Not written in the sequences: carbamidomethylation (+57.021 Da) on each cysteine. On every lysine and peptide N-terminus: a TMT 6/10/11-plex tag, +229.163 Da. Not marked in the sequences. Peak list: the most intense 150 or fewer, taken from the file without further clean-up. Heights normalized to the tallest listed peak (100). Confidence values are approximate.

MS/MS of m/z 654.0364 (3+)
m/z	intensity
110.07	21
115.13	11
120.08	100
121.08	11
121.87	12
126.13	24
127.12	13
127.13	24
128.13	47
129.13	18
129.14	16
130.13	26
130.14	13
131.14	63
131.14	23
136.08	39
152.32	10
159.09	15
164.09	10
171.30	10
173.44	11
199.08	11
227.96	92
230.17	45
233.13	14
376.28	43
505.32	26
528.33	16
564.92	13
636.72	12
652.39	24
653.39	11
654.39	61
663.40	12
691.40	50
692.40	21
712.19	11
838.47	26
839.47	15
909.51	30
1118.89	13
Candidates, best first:
1. LANYFALQSAFEK: 0.99
Modifications: only the fixed ones
Elemental formula: C87[13C]8H144N18[15N]2O24
Theoretical neutral mass: 1959.0871 Da
Share of listed intensity explained: 69%
Order taken from the database: L1-N3, L7-A10
Annotated peaks: 376.28 (y1+) | 505.32 (y2+) | 652.39 (y3+) | 528.33 (b3+) | 691.40 (b4+) | 838.47 (b5+) | 909.51 (b6+) | 663.40 (a4+) | 120.08 (F immonium) | 136.08 (Y immonium) | 230.17 (whole tag) | 126.13 (reporter ion) | 127.12 (reporter ion) | 127.13 (reporter ion) | 128.13 (reporter ion) | 129.13 (reporter ion) | 129.14 (reporter ion) | 130.13 (reporter ion) | 130.14 (reporter ion) | 131.14 (reporter ion) | 131.14 (reporter ion) | 121.08 (F immonium iso1) | 653.39 (y3+ iso1) | 692.40 (b4+ iso1) | 839.47 (b5+ iso1)

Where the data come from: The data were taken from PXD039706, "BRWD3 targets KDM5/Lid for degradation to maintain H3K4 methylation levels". Sample origin: Drosophila melanogaster. Conditions of this sample: material: embryos; time: 18-24 h after egg laying; extract: anti-HA immunoprecipitation; mixed conditions: BRWD3-HA IP and Oregon-R control IP, 3 replicates each. The digest was prepared with trypsin. Fragmentation by HCD; spectra measured on Orbitrap Fusion.